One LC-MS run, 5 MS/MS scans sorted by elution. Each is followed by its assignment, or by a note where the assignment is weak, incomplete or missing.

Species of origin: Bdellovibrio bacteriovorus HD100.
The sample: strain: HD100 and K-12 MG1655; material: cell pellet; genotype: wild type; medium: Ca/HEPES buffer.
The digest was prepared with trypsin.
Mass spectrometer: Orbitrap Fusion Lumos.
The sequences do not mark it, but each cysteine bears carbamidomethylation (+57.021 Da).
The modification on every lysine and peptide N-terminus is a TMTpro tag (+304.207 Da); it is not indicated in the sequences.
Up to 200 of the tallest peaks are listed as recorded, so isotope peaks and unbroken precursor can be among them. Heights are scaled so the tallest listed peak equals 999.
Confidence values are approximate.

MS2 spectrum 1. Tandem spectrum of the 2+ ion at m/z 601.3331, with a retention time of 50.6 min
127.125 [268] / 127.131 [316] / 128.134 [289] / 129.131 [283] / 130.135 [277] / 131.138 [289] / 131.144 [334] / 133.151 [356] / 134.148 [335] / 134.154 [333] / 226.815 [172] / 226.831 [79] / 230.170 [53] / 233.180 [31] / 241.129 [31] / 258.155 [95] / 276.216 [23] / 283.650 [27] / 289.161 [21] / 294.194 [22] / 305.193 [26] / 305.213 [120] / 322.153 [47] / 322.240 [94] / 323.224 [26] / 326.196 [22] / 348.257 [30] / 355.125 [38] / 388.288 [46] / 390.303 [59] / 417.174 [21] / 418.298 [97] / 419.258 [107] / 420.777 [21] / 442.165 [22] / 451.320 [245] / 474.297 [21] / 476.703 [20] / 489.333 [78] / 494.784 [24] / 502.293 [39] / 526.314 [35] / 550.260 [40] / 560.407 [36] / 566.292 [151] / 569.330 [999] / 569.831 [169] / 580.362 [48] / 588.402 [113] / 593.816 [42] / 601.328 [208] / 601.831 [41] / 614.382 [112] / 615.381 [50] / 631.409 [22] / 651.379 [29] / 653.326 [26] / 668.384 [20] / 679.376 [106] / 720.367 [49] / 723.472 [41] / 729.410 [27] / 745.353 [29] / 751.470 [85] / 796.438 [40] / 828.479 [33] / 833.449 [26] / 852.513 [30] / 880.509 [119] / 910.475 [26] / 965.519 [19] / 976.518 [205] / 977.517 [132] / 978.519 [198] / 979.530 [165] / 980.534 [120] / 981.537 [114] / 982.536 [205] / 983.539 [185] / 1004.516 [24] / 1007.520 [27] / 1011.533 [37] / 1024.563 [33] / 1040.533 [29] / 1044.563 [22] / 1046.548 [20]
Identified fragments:
y2: 322.15
b1: 418.30
b2: 489.33
b3: 588.40
b4: 751.47
b5: 880.51
y2-64: 258.16
y4-64: 550.26
y6-64: 720.37
a1: 390.30
a3: 560.41
a4: 723.47
a5: 852.51
precursor-64^2: 569.33
precursor^2: 601.33
intact tag: 305.21
reporter: 127.13
reporter: 127.13
reporter: 128.13
reporter: 129.13
reporter: 130.14
reporter: 131.14
reporter: 131.14
reporter: 133.15
reporter: 134.15
reporter: 134.15
precursor-64^2 isotope: 569.83
precursor^2 isotope: 601.83
Sequence: IAVYEM(ox)R, 90%
Precursor error: +1.6 ppm
Neutral mass: 1200.652 Da

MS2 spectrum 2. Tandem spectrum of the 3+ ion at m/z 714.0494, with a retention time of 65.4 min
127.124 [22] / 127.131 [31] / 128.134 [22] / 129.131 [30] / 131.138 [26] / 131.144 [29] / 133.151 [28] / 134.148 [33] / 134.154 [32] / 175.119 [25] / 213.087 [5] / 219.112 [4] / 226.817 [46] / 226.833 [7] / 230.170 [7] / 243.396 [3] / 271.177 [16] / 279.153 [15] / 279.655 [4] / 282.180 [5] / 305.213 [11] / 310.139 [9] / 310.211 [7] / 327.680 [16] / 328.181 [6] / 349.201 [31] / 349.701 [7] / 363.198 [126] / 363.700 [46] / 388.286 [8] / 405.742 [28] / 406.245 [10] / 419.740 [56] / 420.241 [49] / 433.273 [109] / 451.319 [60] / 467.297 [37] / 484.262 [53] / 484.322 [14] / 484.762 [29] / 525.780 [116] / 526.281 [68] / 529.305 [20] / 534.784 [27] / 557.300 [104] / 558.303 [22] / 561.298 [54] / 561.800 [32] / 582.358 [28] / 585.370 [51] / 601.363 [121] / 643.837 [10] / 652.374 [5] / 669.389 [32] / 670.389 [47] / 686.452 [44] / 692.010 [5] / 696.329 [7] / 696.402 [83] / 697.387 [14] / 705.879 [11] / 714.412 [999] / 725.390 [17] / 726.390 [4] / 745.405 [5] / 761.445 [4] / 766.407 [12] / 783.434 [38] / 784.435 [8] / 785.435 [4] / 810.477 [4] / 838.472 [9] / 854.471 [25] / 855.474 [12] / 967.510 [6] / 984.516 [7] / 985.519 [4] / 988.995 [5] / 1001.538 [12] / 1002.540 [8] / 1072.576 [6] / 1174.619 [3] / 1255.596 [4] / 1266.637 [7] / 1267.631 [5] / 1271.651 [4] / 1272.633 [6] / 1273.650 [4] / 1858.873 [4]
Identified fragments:
y1: 451.32
y2: 582.36
y3: 669.39
y4: 783.43
y5: 854.47
y6: 1001.54
y7: 1072.58
b2: 557.30
b2^2: 279.15
b3^2: 327.68
b4: 725.39
b4^2: 363.20
b5: 838.47
b5^2: 419.74
b6: 967.51
b6^2: 484.26
b7^2: 534.78
b9^2: 643.84
y4-17: 766.41
y6-17: 984.52
b7-18^2: 525.78
b8-18^2: 561.30
a2: 529.31
a5: 810.48
int AF: 219.11
int PAI: 282.18
intact tag: 305.21
reporter: 127.12
reporter: 127.13
reporter: 128.13
reporter: 129.13
reporter: 131.14
reporter: 131.14
reporter: 133.15
reporter: 134.15
reporter: 134.15
b2^2 isotope: 279.66
b3^2 isotope: 328.18
b4^2 isotope: 363.70
b5^2 isotope: 420.24
b6^2 isotope: 484.76
b7-18^2 isotope: 526.28
b2 isotope: 558.30
b8-18^2 isotope: 561.80
b4 isotope: 726.39
y4 isotope: 784.44
y4 2nd isotope: 785.44
y5 isotope: 855.47
y6-17 isotope: 985.52
y6 isotope: 1002.54
Sequence: DHPAIETAFANSMK, 99%
Precursor error: -0.7 ppm
Neutral mass: 2139.126 Da

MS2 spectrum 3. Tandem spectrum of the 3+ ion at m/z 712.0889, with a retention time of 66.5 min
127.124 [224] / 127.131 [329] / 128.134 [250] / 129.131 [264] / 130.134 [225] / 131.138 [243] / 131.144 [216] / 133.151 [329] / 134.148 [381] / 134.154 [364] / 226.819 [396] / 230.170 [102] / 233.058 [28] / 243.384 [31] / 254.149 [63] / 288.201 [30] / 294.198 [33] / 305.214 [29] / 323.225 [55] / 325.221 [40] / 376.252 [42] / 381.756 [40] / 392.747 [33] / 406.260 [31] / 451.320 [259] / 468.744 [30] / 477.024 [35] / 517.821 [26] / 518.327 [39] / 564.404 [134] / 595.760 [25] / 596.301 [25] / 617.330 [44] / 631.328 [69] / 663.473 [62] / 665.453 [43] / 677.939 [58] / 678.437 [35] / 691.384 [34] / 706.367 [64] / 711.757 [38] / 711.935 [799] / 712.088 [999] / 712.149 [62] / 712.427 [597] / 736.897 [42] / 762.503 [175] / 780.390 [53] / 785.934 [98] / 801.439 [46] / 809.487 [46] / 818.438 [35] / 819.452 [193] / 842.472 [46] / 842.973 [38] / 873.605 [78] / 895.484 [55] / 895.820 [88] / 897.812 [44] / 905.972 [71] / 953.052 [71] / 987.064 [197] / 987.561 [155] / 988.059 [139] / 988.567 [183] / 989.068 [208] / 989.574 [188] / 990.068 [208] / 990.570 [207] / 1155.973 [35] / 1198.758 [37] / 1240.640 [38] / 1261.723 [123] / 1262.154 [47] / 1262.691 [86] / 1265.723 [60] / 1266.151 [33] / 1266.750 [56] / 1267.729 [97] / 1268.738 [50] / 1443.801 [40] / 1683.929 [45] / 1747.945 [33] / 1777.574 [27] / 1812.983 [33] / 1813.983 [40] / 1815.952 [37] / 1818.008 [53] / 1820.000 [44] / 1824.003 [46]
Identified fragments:
y1: 451.32
y2: 564.40
y3: 663.47
y5: 873.61
y8: 1198.76
y9^2: 677.94
b1: 406.26
b5: 780.39
b6^2: 468.74
b9^2: 631.33
b12^2: 785.93
b13: 1683.93
b13^2: 842.47
precursor^3: 712.09
intact tag: 305.21
reporter: 127.12
reporter: 127.13
reporter: 128.13
reporter: 129.13
reporter: 130.13
reporter: 131.14
reporter: 131.14
reporter: 133.15
reporter: 134.15
reporter: 134.15
y9^2 isotope: 678.44
precursor^3 isotope: 712.43
b13^2 isotope: 842.97
Sequence: TGAMDRPVEPIVIK, 99%
Precursor error: -1.3 ppm
Neutral mass: 2133.245 Da

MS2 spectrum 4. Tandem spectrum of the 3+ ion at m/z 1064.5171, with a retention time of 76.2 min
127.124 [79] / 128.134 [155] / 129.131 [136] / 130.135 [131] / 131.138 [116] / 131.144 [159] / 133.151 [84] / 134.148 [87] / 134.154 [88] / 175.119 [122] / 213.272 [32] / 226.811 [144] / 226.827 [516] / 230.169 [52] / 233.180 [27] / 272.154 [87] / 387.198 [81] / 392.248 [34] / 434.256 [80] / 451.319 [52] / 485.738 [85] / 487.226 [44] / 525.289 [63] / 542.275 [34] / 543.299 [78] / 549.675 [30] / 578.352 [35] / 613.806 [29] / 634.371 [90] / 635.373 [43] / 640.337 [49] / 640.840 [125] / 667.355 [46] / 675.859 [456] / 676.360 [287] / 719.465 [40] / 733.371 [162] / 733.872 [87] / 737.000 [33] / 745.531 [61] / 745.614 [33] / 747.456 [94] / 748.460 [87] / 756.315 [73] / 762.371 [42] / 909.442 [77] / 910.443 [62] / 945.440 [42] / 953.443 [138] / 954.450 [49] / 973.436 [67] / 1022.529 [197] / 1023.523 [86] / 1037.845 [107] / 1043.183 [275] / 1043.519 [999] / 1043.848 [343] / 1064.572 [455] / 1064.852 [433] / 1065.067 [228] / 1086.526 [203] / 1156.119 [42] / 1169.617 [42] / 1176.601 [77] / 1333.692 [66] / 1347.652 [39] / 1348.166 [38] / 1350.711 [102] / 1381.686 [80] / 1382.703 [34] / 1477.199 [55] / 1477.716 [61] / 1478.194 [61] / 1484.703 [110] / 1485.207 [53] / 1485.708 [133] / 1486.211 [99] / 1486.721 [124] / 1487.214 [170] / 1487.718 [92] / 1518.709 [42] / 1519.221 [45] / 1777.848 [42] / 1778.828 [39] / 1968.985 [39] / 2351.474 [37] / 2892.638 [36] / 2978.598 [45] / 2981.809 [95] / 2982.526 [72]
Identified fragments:
y1: 175.12
y3: 387.20
y4: 543.30
y4^2: 272.15
y8^2: 485.74
y9^2: 542.28
y11^2: 640.34
y12: 1350.71
y12^2: 675.86
y13^2: 733.37
b1: 434.26
b5: 973.44
b6: 1086.53
y4-18: 525.29
y8-17: 953.44
y12-17: 1333.69
b4-64: 762.37
b5-64: 909.44
b6-64: 1022.53
precursor-64^3: 1043.18
int TNDR: 487.23
reporter: 127.12
reporter: 128.13
reporter: 129.13
reporter: 130.14
reporter: 131.14
reporter: 131.14
reporter: 133.15
reporter: 134.15
reporter: 134.15
y12^2 isotope: 676.36
y13^2 isotope: 733.87
b5-64 isotope: 910.44
y8-17 isotope: 954.45
Sequence: EMM(ox)NFLPSNNLDDAPVLPTNDRPDR, 55%; EM(ox)MNFLPSNNLDDAPVLPTNDRPDR, 30%
Same sequence; the site is what is uncertain.
Neutral mass: 3190.529 Da

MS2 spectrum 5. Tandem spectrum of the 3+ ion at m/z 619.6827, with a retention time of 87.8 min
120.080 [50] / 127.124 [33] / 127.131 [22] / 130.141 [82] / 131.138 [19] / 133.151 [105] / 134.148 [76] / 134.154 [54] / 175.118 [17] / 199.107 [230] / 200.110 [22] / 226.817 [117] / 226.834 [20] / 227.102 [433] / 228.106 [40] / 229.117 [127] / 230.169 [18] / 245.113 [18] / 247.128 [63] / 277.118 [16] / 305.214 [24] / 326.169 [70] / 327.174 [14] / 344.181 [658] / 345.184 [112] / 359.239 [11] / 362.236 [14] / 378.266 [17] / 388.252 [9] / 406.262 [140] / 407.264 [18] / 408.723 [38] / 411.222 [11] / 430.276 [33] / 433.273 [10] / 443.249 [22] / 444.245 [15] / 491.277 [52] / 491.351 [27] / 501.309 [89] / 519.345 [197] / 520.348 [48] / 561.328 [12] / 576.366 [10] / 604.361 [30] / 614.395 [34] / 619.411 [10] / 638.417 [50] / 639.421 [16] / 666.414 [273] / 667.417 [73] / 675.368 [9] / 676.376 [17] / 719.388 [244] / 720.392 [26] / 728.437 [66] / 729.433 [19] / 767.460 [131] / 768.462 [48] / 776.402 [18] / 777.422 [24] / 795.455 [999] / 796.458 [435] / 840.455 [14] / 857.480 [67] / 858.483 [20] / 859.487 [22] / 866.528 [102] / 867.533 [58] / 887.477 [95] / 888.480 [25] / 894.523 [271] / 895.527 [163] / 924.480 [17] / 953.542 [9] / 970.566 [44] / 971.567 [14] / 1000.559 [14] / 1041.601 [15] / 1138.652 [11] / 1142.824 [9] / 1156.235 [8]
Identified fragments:
y1: 175.12
y3: 359.24
y4: 430.28
y5: 501.31
y6: 614.40
y7: 728.44
y8: 857.48
y9: 970.57
y10: 1041.60
y11: 1138.65
b1: 362.24
b2: 491.28
b3: 604.36
b4: 719.39
b6: 887.48
b7: 1000.56
y8-17: 840.46
y9-17: 953.54
y13-17^2: 675.37
a3: 576.37
a6: 859.49
intact tag: 305.21
reporter: 127.12
reporter: 127.13
reporter: 130.14
reporter: 131.14
reporter: 133.15
reporter: 134.15
reporter: 134.15
b4 isotope: 720.39
y8 isotope: 858.48
b6 isotope: 888.48
y9 isotope: 971.57
Sequence: GELDPALENLAAALR, 99%
Precursor error: -3.5 ppm
Neutral mass: 1856.026 Da
Another precursor seems to contribute: TLFEVPEV, charge 2, m/z 619.35; its peaks: y2 247.13, y3 344.18, y4 443.25, b2 519.35, b3 666.41, b4 795.46, b5 894.52